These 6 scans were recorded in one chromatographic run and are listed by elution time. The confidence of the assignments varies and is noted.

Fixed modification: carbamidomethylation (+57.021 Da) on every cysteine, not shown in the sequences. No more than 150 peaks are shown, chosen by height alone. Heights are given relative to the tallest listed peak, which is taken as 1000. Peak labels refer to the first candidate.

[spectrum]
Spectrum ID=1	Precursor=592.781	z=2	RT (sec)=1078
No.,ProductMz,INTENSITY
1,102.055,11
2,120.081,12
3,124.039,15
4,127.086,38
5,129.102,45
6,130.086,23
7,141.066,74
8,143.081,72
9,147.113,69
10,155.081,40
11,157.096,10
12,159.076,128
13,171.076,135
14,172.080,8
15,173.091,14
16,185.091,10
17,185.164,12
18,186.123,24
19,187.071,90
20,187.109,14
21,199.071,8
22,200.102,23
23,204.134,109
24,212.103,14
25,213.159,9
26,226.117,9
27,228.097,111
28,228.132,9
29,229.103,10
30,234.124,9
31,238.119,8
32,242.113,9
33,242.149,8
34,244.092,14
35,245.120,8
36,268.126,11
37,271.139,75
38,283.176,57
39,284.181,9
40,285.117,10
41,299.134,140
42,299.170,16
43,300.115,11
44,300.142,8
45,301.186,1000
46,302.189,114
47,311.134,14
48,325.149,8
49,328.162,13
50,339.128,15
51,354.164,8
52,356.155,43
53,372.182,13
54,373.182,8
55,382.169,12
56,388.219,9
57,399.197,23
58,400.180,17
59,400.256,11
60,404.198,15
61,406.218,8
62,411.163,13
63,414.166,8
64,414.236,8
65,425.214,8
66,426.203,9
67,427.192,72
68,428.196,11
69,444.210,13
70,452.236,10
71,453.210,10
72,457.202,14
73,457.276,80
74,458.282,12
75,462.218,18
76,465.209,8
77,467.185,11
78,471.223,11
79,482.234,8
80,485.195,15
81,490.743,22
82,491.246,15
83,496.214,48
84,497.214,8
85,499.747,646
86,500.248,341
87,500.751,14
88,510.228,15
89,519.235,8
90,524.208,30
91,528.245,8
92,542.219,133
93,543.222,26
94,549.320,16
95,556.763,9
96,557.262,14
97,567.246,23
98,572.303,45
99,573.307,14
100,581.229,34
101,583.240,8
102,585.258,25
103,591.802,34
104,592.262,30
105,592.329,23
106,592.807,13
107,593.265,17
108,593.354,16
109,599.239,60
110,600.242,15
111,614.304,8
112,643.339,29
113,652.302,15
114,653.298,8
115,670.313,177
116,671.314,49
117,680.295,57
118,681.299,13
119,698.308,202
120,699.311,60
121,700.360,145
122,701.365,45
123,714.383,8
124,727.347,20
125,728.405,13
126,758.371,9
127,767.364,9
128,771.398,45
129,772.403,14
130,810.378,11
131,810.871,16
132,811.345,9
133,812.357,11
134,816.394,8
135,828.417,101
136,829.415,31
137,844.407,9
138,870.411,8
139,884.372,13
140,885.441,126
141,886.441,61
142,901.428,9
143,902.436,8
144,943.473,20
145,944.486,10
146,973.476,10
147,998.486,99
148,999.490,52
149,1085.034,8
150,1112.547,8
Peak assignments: 147.113 = y_1+; 204.134 = y_2+; 301.186 = y_3+; 400.256 = y_4+; 457.276 = y_5+; 572.303 = y_6+; 643.339 = y_7+; 700.360 = y_8+; 771.398 = y_9+; 828.417 = y_10+; 885.441 = y_11+; 998.486 = y_12+; 499.747 = y_12++; 187.071 = b_2+; 300.115 = b_3+; 485.195 = b_6+; 542.219 = b_7+; 884.372 = b_11+; 129.102 = y_1-H2O+; 130.086 = y_1-NH3+; 186.123 = y_2-H2O+; 187.109 = y_2-NH3+; 283.176 = y_3-H2O+; 490.743 = y_12-H2O++; 339.128 = b_4-H2O+; 467.185 = b_6-H2O+; 524.208 = b_7-H2O+; 159.076 = a_2+; 457.202 = a_6+; 127.086 = PG-CO internal; 143.081 = P(+15.99)G-CO internal; 155.081 = PG internal; 157.096 = GV internal; 171.076 = P(+15.99)G internal; 200.102 = AGA internal; 228.097 = P(+15.99)GG internal; 244.092 = GAD internal; 299.134 = P(+15.99)GGA internal; 356.155 = P(+15.99)GGAG internal; 427.192 = P(+15.99)GGAGA internal; 102.055 = immonium E; 172.080 = P(+15.99)G internal M+1; 229.103 = P(+15.99)GG internal M+1; 284.181 = y_3-H2O+ M+1; 302.189 = y_3+ M+1; 428.196 = P(+15.99)GGAGA internal M+1; 458.282 = y_5+ M+1; 491.246 = y_12-H2O++ M+1; 500.248 = y_12++ M+1; 500.751 = y_12++ M+2; 543.222 = b_7+ M+1; 573.307 = y_6+ M+1; 701.365 = y_8+ M+1; 772.403 = y_9+ M+1; 829.415 = y_10+ M+1; 886.441 = y_11+ M+1; 999.490 = y_12+ M+1
Peptide call: GEP(+15.99)GGAGADGVPGK
Est. probability: 90%
Chemical formula: C48H77N15O20
Cleavages seen: 12 of 13
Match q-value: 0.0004
Neutral mass: 1183.547 Da

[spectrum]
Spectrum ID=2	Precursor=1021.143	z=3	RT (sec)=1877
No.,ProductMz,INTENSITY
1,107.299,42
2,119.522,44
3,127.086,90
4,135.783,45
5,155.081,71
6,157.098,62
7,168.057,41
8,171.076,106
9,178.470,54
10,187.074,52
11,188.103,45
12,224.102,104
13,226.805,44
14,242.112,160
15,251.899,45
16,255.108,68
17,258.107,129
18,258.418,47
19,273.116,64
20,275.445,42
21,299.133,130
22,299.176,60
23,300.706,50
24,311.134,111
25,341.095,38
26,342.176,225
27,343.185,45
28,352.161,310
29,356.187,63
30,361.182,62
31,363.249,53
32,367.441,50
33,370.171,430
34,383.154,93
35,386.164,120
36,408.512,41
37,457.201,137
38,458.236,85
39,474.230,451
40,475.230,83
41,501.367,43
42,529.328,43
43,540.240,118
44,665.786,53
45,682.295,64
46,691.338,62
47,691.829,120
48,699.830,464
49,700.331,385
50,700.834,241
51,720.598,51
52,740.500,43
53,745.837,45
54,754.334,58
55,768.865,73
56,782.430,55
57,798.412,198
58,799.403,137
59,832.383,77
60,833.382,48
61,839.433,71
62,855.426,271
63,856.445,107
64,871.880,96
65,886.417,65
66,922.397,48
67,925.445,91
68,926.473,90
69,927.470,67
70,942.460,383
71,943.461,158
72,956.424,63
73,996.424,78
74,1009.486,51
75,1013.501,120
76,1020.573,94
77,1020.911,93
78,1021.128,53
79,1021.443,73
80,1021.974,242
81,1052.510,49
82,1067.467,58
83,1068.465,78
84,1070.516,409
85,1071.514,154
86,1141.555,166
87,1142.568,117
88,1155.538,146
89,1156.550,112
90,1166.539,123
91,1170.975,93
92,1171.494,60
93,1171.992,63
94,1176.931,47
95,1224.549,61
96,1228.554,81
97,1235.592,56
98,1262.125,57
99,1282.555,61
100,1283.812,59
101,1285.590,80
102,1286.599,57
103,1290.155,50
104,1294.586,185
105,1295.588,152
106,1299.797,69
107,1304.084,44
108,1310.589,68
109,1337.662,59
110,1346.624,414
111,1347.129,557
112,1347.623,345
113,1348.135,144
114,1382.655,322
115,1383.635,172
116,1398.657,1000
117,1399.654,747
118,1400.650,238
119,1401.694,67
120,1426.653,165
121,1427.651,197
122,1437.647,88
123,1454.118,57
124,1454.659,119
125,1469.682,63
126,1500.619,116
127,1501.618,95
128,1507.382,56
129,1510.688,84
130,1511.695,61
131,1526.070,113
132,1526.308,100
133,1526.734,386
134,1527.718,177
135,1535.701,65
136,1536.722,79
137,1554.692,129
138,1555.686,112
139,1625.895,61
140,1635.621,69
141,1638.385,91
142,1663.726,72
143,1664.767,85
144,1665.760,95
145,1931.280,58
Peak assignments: 361.182 = y_3+; 474.230 = y_4+; 798.412 = y_8+; 855.426 = y_9+; 942.460 = y_10+; 1013.501 = y_11+; 1070.516 = y_12+; 1141.555 = y_13+; 1398.657 = y_16+; 699.830 = y_16++; 1469.682 = y_17+; 1155.538 = y_27++; 1346.624 = y_31++; 155.081 = b_2+; 242.112 = b_3+; 299.133 = b_4+; 370.171 = b_5+; 540.240 = b_7+; 1535.701 = b_18+; 832.383 = b_20++; 1294.586 = b_32++; 457.201 = y_4-NH3+; 342.176 = y_7-H2O++; 925.445 = y_10-NH3+; 1052.510 = y_12-H2O+; 224.102 = b_3-H2O+; 352.161 = b_5-H2O+; 127.086 = a_2+; 157.098 = VG internal; 171.076 = P(+15.99)G internal; 258.107 = GEA internal; 273.116 = GSAG internal; 383.154 = P(+15.99)GPD internal; 386.164 = P(+15.99)GSAG internal; 475.230 = y_4+ M+1; 700.331 = y_16++ M+1; 700.834 = y_16++ M+2; 943.461 = y_10+ M+1; 1071.514 = y_12+ M+1; 1142.568 = y_13+ M+1; 1347.129 = y_31++ M+1; 1347.623 = y_31++ M+2; 1348.135 = y_31++ M+3; 1399.654 = y_16+ M+1; 1400.650 = y_16+ M+2
Peptide call: GPSGAP(+15.99)GPDGNKGEAGAVGAP(+15.99)GSAGASGPGGLP(+15.99)GER
Est. probability: 75%
Neutral mass: 3060.407 Da

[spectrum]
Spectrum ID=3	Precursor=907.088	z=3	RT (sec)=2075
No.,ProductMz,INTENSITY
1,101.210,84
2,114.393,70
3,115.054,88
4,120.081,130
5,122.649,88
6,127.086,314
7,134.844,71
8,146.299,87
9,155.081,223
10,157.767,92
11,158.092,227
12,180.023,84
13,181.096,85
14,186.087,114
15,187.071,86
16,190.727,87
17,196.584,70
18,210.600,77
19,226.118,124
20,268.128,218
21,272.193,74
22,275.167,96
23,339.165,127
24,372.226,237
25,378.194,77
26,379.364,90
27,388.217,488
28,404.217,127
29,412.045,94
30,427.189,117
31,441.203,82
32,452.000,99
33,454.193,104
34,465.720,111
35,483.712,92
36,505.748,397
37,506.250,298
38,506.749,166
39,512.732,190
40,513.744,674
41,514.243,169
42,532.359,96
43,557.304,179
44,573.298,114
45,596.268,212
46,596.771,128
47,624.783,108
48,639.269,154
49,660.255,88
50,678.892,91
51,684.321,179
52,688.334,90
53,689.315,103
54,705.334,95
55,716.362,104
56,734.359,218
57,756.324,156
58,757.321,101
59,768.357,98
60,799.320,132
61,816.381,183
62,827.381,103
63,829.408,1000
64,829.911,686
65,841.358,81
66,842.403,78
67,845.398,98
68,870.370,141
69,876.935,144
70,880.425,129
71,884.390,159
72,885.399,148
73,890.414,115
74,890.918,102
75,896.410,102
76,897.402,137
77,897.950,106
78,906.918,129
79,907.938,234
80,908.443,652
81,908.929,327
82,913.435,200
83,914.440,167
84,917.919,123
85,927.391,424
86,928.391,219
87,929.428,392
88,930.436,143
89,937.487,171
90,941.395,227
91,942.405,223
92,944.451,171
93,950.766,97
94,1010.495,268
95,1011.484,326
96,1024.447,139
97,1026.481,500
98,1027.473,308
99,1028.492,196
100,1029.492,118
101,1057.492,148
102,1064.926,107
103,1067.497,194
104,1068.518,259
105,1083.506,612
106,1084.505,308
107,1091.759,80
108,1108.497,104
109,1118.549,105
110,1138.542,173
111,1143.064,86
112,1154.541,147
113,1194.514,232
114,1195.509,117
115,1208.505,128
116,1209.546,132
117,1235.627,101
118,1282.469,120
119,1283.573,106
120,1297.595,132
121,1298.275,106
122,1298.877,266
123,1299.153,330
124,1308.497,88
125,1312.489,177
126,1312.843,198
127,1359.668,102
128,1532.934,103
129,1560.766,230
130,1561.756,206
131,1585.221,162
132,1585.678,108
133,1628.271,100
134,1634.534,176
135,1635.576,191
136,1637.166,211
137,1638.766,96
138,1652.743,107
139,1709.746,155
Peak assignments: none made
Peptide call: unknown
Neutral mass: 2718.242 Da

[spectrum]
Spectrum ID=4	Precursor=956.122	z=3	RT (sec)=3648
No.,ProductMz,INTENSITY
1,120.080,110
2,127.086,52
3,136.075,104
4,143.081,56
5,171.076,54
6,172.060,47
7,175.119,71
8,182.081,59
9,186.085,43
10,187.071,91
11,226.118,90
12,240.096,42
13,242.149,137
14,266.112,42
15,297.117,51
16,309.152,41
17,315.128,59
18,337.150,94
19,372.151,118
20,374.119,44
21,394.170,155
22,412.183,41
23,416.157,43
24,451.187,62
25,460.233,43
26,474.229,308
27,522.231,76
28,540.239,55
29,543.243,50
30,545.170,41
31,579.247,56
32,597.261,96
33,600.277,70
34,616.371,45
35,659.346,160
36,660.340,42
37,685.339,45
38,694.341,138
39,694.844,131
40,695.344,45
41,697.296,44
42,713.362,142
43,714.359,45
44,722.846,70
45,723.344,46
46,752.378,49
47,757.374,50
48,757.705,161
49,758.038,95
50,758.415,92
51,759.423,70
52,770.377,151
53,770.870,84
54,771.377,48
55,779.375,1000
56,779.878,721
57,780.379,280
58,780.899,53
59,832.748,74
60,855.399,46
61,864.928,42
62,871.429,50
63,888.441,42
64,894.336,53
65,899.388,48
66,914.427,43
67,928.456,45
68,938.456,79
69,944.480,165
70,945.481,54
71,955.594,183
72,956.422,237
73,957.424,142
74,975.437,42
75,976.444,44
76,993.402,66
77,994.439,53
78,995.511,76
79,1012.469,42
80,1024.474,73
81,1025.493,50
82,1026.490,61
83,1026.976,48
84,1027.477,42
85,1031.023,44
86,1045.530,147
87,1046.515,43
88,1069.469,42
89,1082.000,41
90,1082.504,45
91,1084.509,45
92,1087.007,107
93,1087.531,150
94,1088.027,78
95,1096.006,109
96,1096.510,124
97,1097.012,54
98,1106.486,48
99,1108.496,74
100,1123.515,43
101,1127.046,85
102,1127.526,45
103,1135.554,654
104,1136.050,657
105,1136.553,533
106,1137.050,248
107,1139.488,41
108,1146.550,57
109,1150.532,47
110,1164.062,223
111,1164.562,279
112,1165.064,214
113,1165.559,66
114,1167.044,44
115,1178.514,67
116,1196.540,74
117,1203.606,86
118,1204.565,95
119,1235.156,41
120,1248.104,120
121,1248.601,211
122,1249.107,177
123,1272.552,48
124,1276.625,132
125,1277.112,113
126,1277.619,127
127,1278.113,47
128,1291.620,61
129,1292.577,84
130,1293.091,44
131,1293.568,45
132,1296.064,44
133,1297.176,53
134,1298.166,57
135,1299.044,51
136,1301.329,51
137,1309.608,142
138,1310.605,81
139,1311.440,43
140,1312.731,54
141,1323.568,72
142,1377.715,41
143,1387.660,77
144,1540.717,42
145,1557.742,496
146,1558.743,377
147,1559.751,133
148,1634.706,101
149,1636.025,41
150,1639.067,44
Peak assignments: 175.119 = y_1+; 474.229 = y_4+; 659.346 = y_6+; 758.415 = y_7+; 944.480 = y_9+; 1045.530 = y_10+; 1203.606 = y_12+; 1387.660 = y_14+; 694.341 = y_14++; 722.846 = y_15++; 1557.742 = y_16+; 779.375 = y_16++; 928.456 = y_19++; 1135.554 = y_23++; 1164.062 = y_24++; 1248.104 = y_26++; 1276.625 = y_27++; 187.071 = b_2+; 315.128 = b_3+; 372.151 = b_4+; 540.239 = b_6+; 597.261 = b_7+; 1196.540 = b_13+; 1309.608 = b_14+; 685.339 = y_14-H2O++; 1540.717 = y_16-NH3+; 770.377 = y_16-H2O++; 770.870 = y_16-NH3++; 1127.046 = y_23-NH3++; 297.117 = b_3-H2O+; 451.187 = b_5-H2O+; 522.231 = b_6-H2O+; 579.247 = b_7-H2O+; 994.439 = b_11-NH3+; 1178.514 = b_13-H2O+; 1291.620 = b_14-H2O+; 1292.577 = b_14-NH3+; 143.081 = P(+15.99)G-CO internal; 171.076 = P(+15.99)G internal; 186.085 = QG internal; 226.118 = GPA internal; 242.149 = KP(+15.99) internal; 412.183 = EQGP internal; 600.277 = PP(+15.99)GFQG internal; 120.080 = immonium F; 694.844 = y_14++ M+1; 695.344 = y_14++ M+2; 723.344 = y_15++ M+1; 759.423 = y_7+ M+1; 771.377 = y_16-NH3++ M+1; 779.878 = y_16++ M+1; 780.379 = y_16++ M+2; 945.481 = y_9+ M+1; 1136.050 = y_23++ M+1; 1136.553 = y_23++ M+2; 1137.050 = y_23++ M+3; 1164.562 = y_24++ M+1; 1165.064 = y_24++ M+2; 1165.559 = y_24++ M+3; 1248.601 = y_26++ M+1; 1249.107 = y_26++ M+2; 1310.605 = b_14+ M+1; 1558.743 = y_16+ M+1; 1559.751 = y_16+ M+2
Peptide call: GEQGPAGPP(+15.99)GFQGLP(+15.99)GPSGTTGEVGKP(+15.99)GER
Est. probability: 70%
Neutral mass: 2865.344 Da

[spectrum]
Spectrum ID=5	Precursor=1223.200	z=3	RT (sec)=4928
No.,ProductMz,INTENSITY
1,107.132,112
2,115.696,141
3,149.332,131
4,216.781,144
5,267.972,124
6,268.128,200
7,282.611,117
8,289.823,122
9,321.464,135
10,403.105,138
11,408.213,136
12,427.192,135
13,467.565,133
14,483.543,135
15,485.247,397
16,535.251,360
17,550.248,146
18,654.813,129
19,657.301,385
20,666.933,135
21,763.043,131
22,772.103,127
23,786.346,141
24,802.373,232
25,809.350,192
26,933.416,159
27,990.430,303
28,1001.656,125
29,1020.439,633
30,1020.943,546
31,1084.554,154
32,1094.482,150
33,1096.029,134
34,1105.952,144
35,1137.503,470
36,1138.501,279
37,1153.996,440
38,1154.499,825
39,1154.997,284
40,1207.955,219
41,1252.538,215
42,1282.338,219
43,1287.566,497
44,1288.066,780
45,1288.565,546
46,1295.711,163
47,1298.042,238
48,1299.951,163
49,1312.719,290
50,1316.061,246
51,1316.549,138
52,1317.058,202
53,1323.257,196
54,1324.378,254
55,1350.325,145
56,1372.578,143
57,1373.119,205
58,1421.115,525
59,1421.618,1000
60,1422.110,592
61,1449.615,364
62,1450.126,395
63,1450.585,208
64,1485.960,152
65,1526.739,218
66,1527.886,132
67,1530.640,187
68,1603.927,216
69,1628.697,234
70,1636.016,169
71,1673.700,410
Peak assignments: 485.247 = y_3+; 657.301 = y_5+; 786.346 = y_6+; 933.416 = y_7+; 990.430 = y_8+; 1137.503 = y_9+; 1252.538 = y_10+; 1673.700 = y_15+; 1020.439 = y_19++; 1153.996 = y_22++; 1287.566 = y_25++; 1316.061 = y_26++; 1372.578 = y_27++; 1421.115 = y_28++; 1449.615 = y_29++; 1094.482 = b_13+; 1628.697 = b_19+; 809.350 = b_10-H2O+; 268.128 = GPP(+15.99) internal; 535.251 = PP(+15.99)GPP(+15.99)G internal; 1020.943 = y_19++ M+1; 1138.501 = y_9+ M+1; 1154.499 = y_22++ M+1; 1154.997 = y_22++ M+2; 1288.066 = y_25++ M+1; 1288.565 = y_25++ M+2; 1421.618 = y_28++ M+1; 1422.110 = y_28++ M+2; 1450.126 = y_29++ M+1
Peptide call: GSQGSQGPAGPP(+15.99)GPP(+15.99)GPP(+15.99)GPP(+15.99)GVSGGGYDFGFEGDFYR
Est. probability: 30%
Neutral mass: 3666.578 Da

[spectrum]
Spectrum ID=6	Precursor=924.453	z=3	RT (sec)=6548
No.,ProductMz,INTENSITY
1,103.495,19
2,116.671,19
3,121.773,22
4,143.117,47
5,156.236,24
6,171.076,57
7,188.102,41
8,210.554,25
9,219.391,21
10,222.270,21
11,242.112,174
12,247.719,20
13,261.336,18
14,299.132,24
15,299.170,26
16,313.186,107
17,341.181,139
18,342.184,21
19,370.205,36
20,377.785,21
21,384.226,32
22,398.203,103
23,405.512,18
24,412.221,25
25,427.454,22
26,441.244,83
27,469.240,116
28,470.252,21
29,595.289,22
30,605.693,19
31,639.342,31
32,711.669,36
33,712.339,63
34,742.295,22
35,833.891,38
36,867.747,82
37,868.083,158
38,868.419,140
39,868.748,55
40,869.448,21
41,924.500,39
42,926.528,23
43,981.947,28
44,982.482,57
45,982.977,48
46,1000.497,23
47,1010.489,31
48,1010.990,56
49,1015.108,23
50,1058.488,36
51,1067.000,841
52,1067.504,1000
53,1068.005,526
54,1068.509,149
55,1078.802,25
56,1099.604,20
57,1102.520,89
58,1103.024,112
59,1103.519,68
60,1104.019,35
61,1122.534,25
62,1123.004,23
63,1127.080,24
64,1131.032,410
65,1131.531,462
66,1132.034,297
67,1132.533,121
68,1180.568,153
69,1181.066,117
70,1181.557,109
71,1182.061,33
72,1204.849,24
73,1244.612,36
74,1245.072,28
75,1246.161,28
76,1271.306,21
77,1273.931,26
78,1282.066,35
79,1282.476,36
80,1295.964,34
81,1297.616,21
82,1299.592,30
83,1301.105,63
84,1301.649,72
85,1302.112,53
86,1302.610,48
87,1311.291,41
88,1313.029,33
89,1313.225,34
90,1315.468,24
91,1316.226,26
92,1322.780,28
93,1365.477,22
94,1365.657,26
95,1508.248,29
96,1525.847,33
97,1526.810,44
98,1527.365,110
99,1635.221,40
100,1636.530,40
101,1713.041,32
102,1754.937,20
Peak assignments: 398.203 = y_9++; 469.240 = y_11++; 833.891 = y_19++; 1010.489 = y_24++; 1067.000 = y_25++; 1102.520 = y_26++; 1131.032 = y_27++; 1180.568 = y_28++; 1244.612 = y_30++; 1301.105 = y_31++; 867.747 = y_31+++; 341.181 = b_4+; 412.221 = b_5+; 639.342 = b_8+; 1058.488 = y_25-NH3++; 1122.534 = y_27-NH3++; 143.117 = a_2+; 313.186 = a_4+; 171.076 = P(+15.99)G internal; 242.112 = P(+15.99)GA internal; 299.132 = GAP(+15.99)G internal; 299.170 = AVGA internal; 342.184 = b_4+ M+1; 868.083 = y_31+++ M+1; 868.419 = y_31+++ M+2; 868.748 = y_31+++ M+3; 1010.990 = y_24++ M+1; 1067.504 = y_25++ M+1; 1068.005 = y_25++ M+2; 1068.509 = y_25++ M+3; 1103.024 = y_26++ M+1; 1103.519 = y_26++ M+2; 1104.019 = y_26++ M+3; 1131.531 = y_27++ M+1; 1132.034 = y_27++ M+2; 1132.533 = y_27++ M+3; 1181.066 = y_28++ M+1; 1181.557 = y_28++ M+2; 1182.061 = y_28++ M+3
Peptide call: GIP(+15.99)GAVGAP(+15.99)GPAGASGDRGEAGAAGPSGPAGPR
Est. probability: 35%
Neutral mass: 2770.337 Da

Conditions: The peptides come from proteins digested with trypsin. The instrument used was LTQ Orbitrap Velos.